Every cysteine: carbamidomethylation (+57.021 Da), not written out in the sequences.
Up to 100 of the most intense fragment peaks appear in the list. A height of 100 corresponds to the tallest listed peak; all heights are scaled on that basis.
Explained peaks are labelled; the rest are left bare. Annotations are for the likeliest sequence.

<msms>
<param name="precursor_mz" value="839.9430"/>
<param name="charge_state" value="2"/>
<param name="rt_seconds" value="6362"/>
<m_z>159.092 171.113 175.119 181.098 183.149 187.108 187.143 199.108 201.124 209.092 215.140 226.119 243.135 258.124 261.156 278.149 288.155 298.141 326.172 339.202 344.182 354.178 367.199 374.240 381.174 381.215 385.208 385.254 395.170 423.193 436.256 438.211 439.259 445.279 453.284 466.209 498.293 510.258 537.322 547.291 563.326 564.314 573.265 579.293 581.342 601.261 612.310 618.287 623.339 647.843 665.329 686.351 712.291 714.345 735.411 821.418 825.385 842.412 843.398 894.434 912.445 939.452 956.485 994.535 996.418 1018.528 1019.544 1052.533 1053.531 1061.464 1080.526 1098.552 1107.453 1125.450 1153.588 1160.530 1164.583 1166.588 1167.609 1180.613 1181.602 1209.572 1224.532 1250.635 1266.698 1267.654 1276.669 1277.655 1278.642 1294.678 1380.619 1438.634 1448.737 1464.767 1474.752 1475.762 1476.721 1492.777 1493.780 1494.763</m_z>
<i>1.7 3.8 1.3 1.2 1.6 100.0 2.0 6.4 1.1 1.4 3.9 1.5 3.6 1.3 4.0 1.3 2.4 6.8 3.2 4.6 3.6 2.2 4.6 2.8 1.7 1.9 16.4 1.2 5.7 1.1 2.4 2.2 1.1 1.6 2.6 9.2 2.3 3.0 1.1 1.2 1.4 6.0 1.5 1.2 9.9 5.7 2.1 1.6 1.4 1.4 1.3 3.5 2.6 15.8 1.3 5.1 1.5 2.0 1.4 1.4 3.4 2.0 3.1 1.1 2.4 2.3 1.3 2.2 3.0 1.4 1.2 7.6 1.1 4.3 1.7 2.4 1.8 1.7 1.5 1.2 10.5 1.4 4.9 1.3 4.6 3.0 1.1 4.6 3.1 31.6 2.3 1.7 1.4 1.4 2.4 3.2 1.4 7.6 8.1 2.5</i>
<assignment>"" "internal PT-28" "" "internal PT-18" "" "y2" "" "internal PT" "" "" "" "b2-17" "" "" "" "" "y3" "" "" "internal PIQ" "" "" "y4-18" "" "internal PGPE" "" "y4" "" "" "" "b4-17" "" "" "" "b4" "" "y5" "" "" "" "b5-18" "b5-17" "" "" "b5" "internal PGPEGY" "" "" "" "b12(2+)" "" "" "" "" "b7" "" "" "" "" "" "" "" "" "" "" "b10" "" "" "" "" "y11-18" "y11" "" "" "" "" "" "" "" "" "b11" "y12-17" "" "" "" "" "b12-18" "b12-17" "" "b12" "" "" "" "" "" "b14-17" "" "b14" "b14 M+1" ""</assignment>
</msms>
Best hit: KNPIQPGPEGYIPTPA, probability 99%
PTMs: none
Calculated mass: 1677.8726 Da
Share of listed intensity explained: 59%
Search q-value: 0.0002
Protein match: 2-oxoglutarate:ferredoxin oxidoreductase (aq_1166, O67228)
Organism: Aquifex aeolicus
Observed mass: 1677.871 Da
Cleavage: one end was not made by the enzyme

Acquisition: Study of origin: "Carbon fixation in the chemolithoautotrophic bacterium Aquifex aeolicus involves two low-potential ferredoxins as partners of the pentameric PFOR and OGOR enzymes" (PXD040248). Sample: Aquifex aeolicus. Cells lysed, total soluble and membrane proteins solubilised in 5% SDS, trypsin digested on S-Trap micro columns; nano-LC C18 (EASY-spray) on Q Exactive Plus, top-10 data-dependent acquisition, Proteome Discoverer/Sequest search. The proteins underwent trypsin digestion. Ions fragmented via HCD.